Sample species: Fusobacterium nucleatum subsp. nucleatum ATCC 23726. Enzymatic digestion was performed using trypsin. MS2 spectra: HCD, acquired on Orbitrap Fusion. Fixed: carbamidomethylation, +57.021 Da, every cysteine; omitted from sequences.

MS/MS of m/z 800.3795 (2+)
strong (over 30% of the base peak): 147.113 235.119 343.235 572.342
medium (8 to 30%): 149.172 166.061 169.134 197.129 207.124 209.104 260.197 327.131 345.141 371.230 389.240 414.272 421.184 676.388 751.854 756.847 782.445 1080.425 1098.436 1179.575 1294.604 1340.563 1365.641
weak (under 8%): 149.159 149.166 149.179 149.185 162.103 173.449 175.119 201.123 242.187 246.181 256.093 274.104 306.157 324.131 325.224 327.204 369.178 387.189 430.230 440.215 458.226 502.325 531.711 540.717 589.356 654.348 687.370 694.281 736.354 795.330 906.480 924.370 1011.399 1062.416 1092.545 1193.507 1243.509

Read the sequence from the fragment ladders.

For precursor m/z 800.3795 and charge 2+: neutral mass 1598.744 Da.

We read the y series from the C-terminus, starting from water plus a proton (19.018):
y1 147.113: +128.095 = K
y2 260.197: +113.084 = L/I
y3 389.240: +129.043 = E
y4 502.325: +113.085 = L/I
y5 589.356: +87.031 = S
y6 676.388: +87.032 = S
y8 906.480: +230.092 = a gap that fits E + T, or M + V (order open)
y(n) 1092.545: +186.065 = a gap that fits W, or A + D, or E + G (order open)
y(n) 1179.575: +87.030 = S
y(n) 1294.604: +115.029 = D
y(n) 1365.641: +71.037 = A
Beyond the last y ion, up to the whole peptide (MH+): 234.11 = a gap that fits A + Y, or F + S, or H + P (order open)

Start at 1.007 (a proton) and follow the b series from the N-terminus:
b2 235.119: +234.112 = a gap that fits A + Y, or F + S, or H + P (order open)
b3 306.157: +71.038 = A
b4 421.184: +115.027 = D
b(n) 694.281: +273.097 = a gap that fits C(+57.02) + L/I, or S + W (order open)
b(n) 795.330: +101.049 = T
b(n) 924.370: +129.040 = E
b(n) 1011.399: +87.029 = S
b(n) 1098.436: +87.037 = S
b(n) 1340.563: +242.127 = a gap that fits E + L/I, or K + N (order open)
Mass difference, last b ion to MH+ minus H2O: 241.18 = a gap that fits K + L/I (order open)

Partial sequence: [gap 234.112]ADS[gap 186.065]TESSLELK. Each L may be isoleucine.

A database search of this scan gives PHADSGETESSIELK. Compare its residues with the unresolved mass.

234.112 = PH (calculated 234.112)
186.065 = GE (calculated 186.064)
Peptide mass: 1598.742 Da (calculated).

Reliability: 99%
Peak labels: 147.113 is y1 | 260.197 is y2 | 389.240 is y3 | 502.325 is y4 | 589.356 is y5 | 676.388 is y6 | 906.480 is y8 | 1092.545 is y10 | 1179.575 is y11 | 1294.604 is y12 | 1365.641 is y13 | 751.854 is y14^2 | 235.119 is b2 | 306.157 is b3 | 421.184 is b4 | 694.281 is b7 | 795.330 is b8 | 924.370 is b9 | 1011.399 is b10 | 1098.436 is b11 | 1340.563 is b13 | 242.187 is y2-18 | 371.230 is y3-18 | 1080.425 is b11-18 | 540.717 is b11-18^2 | 1193.507 is b12-18 | 207.124 is a2 | 201.123 is internal SI | 209.104 is internal HA | 256.093 is internal ADS-18 | 274.104 is internal ADS | 324.131 is internal HAD